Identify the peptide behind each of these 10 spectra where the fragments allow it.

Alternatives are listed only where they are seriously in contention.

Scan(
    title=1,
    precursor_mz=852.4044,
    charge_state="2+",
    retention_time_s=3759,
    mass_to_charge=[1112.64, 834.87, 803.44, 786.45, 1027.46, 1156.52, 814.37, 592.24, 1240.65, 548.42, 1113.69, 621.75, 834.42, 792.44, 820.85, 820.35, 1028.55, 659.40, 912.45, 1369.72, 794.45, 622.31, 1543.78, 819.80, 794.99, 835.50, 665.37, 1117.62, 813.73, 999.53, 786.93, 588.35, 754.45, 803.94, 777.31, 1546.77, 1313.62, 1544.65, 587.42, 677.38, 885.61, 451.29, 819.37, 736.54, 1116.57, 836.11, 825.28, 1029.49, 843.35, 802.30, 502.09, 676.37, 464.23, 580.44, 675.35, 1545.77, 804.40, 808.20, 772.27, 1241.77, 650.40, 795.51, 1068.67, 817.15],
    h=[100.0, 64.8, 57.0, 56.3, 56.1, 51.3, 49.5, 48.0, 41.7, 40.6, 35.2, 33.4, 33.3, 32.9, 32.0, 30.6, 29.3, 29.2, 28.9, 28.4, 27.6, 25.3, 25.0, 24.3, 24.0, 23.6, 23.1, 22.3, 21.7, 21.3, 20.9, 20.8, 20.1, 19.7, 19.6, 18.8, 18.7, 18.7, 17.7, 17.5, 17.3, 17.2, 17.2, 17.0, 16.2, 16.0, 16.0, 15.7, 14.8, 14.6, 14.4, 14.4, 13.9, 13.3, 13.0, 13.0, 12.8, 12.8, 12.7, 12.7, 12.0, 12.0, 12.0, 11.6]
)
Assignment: (tmtpro)-SSTSFANIQEN(deam)SN
Reliability: good, 90%
Cleavages seen: 7 of 12
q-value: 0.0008
Protein match: Osteopetrosis-associated transmembrane protein 1 (OSTM1, Q86WC4)
Residues whose order the peaks leave open: S1-T3, S4-F5, N11-N13
Fragment matches:
1112.64 → b8
786.45 → a5
814.37 → b5
592.24 → y5
1240.65 → b9
1113.69 → b8 M+1
1369.72 → b10
1543.78 → a12
999.53 → b7
885.61 → b6
451.29 → a2
819.37 → y7
843.35 → precursor-H2O++
802.30 → y7-NH3
464.23 → y4
580.44 → b3
1241.77 → b9 M+1

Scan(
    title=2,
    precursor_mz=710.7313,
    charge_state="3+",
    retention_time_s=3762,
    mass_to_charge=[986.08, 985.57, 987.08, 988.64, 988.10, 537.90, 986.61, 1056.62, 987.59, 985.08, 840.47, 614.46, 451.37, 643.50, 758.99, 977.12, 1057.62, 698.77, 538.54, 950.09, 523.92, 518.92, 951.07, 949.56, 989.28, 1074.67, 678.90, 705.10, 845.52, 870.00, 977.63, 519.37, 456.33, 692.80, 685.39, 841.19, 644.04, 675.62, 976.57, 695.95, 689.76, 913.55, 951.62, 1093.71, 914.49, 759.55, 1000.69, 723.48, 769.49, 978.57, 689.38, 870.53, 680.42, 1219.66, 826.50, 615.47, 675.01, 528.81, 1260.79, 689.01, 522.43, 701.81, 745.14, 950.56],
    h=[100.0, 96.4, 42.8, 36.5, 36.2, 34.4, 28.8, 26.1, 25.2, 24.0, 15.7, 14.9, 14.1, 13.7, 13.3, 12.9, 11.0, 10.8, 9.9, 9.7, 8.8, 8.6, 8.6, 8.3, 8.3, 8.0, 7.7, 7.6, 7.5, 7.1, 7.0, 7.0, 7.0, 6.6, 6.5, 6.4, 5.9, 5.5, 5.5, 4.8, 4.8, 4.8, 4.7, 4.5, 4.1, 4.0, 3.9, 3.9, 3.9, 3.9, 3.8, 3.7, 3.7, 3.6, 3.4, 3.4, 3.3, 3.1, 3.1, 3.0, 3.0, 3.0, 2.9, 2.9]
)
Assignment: (tmtpro)-SSK(tmtpro)YPNC(cam)AYK(tmtpro)
Reliability: firm, 99%
Cleavages seen: 8 of 9
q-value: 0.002
Protein match: Ribonuclease pancreatic (RNASE1, P61823)
Peptide ends: one end was not made by the enzyme
Residues whose order the peaks leave open: P5-N6
Fragment matches:
537.90 → b4++
1056.62 → y6
840.47 → b9++
614.46 → y2
451.37 → y1
643.50 → b6++
758.99 → b8++
1057.62 → y6 M+1
1074.67 → b4
845.52 → y4
870.00 → y9++
685.39 → y3
723.48 → b7++
1219.66 → y7
826.50 → y8++
615.47 → y2 M+1

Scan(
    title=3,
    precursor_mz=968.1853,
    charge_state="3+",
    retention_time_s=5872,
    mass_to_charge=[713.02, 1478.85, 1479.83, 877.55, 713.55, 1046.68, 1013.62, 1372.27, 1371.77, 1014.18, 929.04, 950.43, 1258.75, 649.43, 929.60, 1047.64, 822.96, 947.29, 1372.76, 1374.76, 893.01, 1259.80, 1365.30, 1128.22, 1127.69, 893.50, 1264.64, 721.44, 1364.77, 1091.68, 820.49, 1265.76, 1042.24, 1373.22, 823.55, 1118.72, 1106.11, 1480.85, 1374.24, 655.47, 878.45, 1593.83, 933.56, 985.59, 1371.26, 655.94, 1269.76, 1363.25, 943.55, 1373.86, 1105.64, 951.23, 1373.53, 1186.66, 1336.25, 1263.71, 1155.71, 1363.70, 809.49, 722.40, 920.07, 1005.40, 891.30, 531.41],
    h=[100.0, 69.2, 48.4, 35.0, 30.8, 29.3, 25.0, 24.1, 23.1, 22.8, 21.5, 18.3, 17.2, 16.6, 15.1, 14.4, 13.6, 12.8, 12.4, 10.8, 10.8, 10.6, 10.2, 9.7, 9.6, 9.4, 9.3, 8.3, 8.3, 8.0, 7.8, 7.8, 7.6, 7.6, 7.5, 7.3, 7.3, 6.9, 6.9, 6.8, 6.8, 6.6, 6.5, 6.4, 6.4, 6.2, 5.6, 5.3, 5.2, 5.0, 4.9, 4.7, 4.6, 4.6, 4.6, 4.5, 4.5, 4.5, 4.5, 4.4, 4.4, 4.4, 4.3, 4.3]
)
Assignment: (tmtpro)-GATDIDK(tmtpro)N(deam)GYPDLIVGAFGVDR
Reliability: firm, 98%
Cleavages seen: 11 of 21
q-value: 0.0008
Protein match: Integrin alpha-V (ITGAV, P06756)
Residues whose order the peaks leave open: G1-D4, I5-D6, G9-Y10, P11-D12, G16-A17, F18-D21
Fragment matches:
713.02 → b8++
1478.85 → y14
1479.83 → y14 M+1
877.55 → b6
1046.68 → y10
1013.62 → y16++
929.04 → b12++
1258.75 → y12
649.43 → b4
1047.64 → y10 M+1
822.96 → b10++
1259.80 → y12 M+1
1127.69 → y18++
721.44 → y7
1364.77 → b21++
1091.68 → b15++
820.49 → y8
1042.24 → b14++
1118.72 → y18-H2O++
655.47 → b7++
878.45 → b6 M+1
1593.83 → y15
933.56 → y9
985.59 → b13++
1155.71 → b17++
722.40 → y7 M+1
920.07 → b12-H2O++

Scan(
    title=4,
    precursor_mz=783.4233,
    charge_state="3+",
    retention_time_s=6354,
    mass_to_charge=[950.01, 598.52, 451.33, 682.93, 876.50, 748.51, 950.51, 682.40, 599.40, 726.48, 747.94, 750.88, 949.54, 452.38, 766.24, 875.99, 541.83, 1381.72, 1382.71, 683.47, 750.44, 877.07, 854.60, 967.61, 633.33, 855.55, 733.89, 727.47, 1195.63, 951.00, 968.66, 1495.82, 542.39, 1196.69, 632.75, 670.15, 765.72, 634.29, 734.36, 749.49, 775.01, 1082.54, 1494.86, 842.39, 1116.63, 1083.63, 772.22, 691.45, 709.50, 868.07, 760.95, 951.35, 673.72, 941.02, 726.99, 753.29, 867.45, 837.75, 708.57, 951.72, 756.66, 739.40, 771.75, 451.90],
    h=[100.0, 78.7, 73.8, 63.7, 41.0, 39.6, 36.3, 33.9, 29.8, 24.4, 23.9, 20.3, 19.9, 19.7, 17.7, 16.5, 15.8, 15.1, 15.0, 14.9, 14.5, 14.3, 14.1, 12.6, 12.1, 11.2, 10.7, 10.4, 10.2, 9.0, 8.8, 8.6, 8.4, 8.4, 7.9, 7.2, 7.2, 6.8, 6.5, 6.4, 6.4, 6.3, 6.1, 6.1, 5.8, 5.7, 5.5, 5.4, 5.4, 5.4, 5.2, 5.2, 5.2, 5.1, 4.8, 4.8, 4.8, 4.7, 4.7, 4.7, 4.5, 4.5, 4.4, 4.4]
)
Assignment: (tmtpro)-EFN(deam)EEGALSVLQQFK(tmtpro)
Reliability: good, 90%
Cleavages seen: 6 of 14
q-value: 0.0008
Protein match: Heterogeneous nuclear ribonucleoprotein R (HNRNPR, O43390)
Residues whose order the peaks leave open: E1-A7, S9-V10, Q13-F14
Fragment matches:
598.52 → y2 or b8++
451.33 → y1
682.40 → b10-H2O++
726.48 → y3
747.94 → b11++
541.83 → b7++
1381.72 → b10
1382.71 → b10 M+1
854.60 → y4
967.61 → y5
1195.63 → b8
968.66 → y5 M+1
1196.69 → b8 M+1
1082.54 → b7
1494.86 → b11
691.45 → b10++
709.50 → y3-NH3
708.57 → y3-H2O

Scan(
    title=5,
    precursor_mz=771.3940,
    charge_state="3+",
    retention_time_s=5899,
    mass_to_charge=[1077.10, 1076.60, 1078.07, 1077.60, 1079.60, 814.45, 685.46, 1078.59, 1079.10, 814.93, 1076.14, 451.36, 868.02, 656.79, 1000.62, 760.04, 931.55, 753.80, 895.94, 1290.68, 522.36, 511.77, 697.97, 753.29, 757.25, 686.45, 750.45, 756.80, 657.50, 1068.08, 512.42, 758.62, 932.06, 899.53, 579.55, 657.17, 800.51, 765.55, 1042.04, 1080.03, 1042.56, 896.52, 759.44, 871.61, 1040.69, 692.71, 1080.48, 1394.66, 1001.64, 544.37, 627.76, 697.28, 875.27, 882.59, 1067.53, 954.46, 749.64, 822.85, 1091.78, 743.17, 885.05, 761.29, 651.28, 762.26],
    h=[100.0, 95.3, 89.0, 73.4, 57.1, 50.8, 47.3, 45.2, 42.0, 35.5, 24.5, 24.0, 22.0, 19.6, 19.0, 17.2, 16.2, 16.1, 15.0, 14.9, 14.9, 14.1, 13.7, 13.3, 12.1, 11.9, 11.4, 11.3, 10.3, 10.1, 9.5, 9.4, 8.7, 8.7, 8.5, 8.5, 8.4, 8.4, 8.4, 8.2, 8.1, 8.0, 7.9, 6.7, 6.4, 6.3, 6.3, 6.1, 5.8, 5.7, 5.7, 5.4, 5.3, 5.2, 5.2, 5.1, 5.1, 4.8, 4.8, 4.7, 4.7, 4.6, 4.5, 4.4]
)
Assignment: (tmtpro)-TTGFGMIYDSLDYAK(tmtpro) plus a sodium ion in place of a proton (+21.982 Da), site not determined
Reliability: tentative, 40%
Fragment matches:
814.45 → b12++
685.46 → y3
451.36 → y1
656.79 → b9++
1000.62 → y6
931.55 → b14++
895.94 → b13++
522.36 → y2
757.25 → b11++
686.45 → y3 M+1
750.45 → b5-H2O
899.53 → b6
579.55 → b8-H2O++
800.51 → y4
765.55 → precursor-H2O+++
1001.64 → y6 M+1
875.27 → y12++

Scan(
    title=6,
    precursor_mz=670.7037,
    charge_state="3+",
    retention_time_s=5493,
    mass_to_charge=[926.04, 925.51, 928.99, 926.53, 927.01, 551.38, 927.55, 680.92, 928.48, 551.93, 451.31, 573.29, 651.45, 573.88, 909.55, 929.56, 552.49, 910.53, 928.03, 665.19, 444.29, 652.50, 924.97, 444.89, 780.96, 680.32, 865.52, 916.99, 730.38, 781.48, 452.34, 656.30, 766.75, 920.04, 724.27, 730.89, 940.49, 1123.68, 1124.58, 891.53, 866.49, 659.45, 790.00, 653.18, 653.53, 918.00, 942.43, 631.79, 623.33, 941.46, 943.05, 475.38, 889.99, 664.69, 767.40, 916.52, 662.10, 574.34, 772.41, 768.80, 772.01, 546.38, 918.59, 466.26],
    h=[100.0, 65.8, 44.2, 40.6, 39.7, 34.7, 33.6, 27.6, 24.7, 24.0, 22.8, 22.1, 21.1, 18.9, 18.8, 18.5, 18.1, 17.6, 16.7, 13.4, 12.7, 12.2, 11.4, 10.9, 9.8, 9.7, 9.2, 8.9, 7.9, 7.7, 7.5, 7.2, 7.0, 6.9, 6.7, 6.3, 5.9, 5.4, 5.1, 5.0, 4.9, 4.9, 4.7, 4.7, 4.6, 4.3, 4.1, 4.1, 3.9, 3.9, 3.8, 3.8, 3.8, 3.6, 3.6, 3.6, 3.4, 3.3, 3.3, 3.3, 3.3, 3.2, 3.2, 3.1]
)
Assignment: (tmtpro)-GLAFTDVDVDSIK(tmtpro) plus a sodium ion in place of a proton (+21.982 Da), site not determined
Reliability: tentative, 40%
Fragment matches:
551.38 → y7++
451.31 → y1
573.29 → b8++
651.45 → y3
909.55 → b6
680.32 → b10++
865.52 → y5
452.34 → y1 M+1
891.53 → b6-H2O
866.49 → y5 M+1
659.45 → y9++
475.38 → b2

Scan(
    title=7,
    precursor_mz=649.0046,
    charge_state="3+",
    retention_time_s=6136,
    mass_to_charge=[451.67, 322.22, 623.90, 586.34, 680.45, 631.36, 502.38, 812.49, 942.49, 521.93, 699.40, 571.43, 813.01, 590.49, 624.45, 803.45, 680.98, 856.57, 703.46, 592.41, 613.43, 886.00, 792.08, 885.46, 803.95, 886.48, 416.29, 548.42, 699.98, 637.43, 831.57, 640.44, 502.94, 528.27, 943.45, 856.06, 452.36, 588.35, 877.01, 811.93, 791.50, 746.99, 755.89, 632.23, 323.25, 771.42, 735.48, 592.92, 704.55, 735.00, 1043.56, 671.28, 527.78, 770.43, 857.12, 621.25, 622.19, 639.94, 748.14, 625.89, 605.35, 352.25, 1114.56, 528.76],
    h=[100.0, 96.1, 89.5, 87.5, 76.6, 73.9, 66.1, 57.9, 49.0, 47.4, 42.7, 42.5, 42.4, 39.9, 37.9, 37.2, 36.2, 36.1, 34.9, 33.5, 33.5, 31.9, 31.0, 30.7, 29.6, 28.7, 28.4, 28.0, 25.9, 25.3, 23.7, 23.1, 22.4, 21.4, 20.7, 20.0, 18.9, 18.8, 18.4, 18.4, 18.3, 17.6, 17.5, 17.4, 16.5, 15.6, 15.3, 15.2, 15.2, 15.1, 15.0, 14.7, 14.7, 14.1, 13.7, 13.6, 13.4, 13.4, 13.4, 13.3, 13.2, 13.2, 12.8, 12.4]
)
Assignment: (tmtpro)-ADVIQATGDAIC(triox)IFR
Reliability: good, 90%
Cleavages seen: 12 of 14
Protein match: FACT complex subunit SSRP1 (SSRP1, Q08945)
Residues whose order the peaks leave open: A1-V3
Fragment matches:
322.22 → y2
623.90 → b10++
586.34 → y4
680.45 → b11++
502.38 → b7++
812.49 → b13++
942.49 → y8
699.40 → y5
590.49 → b3
703.46 → b4
886.00 → b14++
885.46 → y7
831.57 → b5
943.45 → y8 M+1
588.35 → b9++
877.01 → b14-H2O++
746.99 → b12-H2O++
755.89 → b12++
704.55 → b4 M+1
1043.56 → y9
770.43 → y6
1114.56 → y10

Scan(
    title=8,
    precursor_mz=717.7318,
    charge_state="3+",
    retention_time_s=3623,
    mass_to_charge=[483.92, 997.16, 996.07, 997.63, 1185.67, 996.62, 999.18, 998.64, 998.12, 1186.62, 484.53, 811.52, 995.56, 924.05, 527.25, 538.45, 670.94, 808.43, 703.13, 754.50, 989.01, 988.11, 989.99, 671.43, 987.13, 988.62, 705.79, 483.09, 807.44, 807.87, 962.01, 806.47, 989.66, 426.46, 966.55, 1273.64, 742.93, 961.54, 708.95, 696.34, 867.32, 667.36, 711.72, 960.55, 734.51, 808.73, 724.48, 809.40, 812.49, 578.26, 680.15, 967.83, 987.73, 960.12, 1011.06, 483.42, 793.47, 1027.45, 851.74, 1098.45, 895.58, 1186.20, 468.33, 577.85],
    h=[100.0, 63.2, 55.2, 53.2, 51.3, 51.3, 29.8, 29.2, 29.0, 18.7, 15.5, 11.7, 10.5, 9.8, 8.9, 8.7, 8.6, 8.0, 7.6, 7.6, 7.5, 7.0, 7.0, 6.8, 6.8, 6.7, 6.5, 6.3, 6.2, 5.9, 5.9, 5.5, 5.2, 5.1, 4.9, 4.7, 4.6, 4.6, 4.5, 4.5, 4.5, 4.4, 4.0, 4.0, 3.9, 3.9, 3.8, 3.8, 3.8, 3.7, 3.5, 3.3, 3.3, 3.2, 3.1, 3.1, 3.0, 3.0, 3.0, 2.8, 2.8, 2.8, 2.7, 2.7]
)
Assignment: (tmtpro)-GGK(tmtpro)N(deam)STWSGESK(tmtpro)
Reliability: firm, 98%
Cleavages seen: 9 of 11
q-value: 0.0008
Protein match: Nucleolin (NCL, P19338)
Residues whose order the peaks leave open: G2-K3, S11-K12
Fragment matches:
483.92 → b4++
997.63 → y6
1185.67 → y8
811.52 → y5
527.25 → b5++
538.45 → y2
670.94 → b7++
807.44 → b10++
966.55 → b4
742.93 → b9++
667.36 → y3
724.48 → y4
812.49 → y5 M+1
793.47 → y5-H2O
851.74 → b3
895.58 → y11++
577.85 → b6++

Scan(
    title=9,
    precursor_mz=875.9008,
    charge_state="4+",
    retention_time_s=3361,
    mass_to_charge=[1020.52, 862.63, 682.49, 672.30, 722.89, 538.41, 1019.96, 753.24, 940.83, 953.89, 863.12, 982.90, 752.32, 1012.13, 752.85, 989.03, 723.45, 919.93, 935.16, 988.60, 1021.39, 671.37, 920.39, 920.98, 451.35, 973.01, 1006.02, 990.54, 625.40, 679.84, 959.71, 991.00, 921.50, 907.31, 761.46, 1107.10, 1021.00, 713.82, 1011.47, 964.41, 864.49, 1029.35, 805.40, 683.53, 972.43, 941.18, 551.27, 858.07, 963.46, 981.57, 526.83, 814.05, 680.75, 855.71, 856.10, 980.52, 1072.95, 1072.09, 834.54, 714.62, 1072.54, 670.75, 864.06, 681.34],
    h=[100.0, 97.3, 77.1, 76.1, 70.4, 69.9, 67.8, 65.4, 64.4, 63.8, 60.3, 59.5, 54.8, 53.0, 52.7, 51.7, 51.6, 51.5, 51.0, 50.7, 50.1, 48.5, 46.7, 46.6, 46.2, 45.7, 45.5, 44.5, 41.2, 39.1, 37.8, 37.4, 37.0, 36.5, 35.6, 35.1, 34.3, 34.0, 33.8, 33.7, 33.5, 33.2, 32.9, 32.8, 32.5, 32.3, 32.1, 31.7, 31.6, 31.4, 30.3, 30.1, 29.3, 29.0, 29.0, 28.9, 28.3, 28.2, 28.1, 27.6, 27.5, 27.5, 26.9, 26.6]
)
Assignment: (tmtpro)-N(deam)GQTNC(cam)YQSYSTM(ox)SITDC(cam)RETGSSK(tmtpro)
Reliability: fair, 75%
Other contenders: (tmtpro)-NGQTN(deam)C(cam)YQSYSTM(ox)SITDC(cam)RETGSSK(tmtpro) (speculative, 10%)
Protein match: Ribonuclease pancreatic (RNASE1, P61823)
Fragment matches for the first candidate:
682.49 → y4
538.41 → y2
451.35 → y1
990.54 → y15++
625.40 → y3
683.53 → y4 M+1
972.43 → b14++
855.71 → b12++
980.52 → b6
1072.09 → y16++

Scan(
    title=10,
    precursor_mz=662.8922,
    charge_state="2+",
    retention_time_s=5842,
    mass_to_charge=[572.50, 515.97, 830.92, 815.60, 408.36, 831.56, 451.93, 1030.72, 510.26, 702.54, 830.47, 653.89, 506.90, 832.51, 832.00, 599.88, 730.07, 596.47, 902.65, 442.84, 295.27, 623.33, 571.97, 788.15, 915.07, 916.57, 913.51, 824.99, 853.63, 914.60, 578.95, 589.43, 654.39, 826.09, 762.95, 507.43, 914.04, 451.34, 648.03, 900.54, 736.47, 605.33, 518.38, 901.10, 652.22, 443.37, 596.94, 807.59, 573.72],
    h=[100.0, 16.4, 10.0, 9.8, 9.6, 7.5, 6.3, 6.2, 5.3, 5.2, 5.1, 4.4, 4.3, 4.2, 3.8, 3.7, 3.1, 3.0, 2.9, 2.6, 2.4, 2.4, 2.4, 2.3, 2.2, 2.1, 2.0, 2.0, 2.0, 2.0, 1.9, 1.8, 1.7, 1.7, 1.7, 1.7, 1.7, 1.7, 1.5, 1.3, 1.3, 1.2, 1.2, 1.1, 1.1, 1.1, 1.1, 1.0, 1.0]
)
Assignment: (tmtpro)-NVALLSQLY
Reliability: firm, 99%
Cleavages seen: 4 of 8
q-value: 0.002
Protein match: ELAV-like protein 1 (ELAVL1, Q15717)
Peptide ends: one end was not made by the enzyme
Residues whose order the peaks leave open: N1-L4, L8-Y9
Fragment matches:
572.50 → b3-NH3
815.60 → b5
1030.72 → b7
510.26 → y4
702.54 → b4
902.65 → b6
295.27 → y2
623.33 → y5

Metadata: Sampled organism(s): Homo sapiens. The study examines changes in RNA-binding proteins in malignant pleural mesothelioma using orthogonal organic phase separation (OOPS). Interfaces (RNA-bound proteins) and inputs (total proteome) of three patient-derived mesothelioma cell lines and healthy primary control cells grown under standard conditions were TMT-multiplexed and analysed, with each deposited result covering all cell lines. Sample conditions: material: cultured cells; extract: OOPS interface (RNA-bound proteins); mixed conditions: mesothelioma patient-derived cell lines 7T, 8T, 13T and healthy primary control cells. Protein cleavage by trypsin. Measured on Orbitrap Fusion Lumos (CID). The fragment scans are low resolution (about ±0.5 m/z).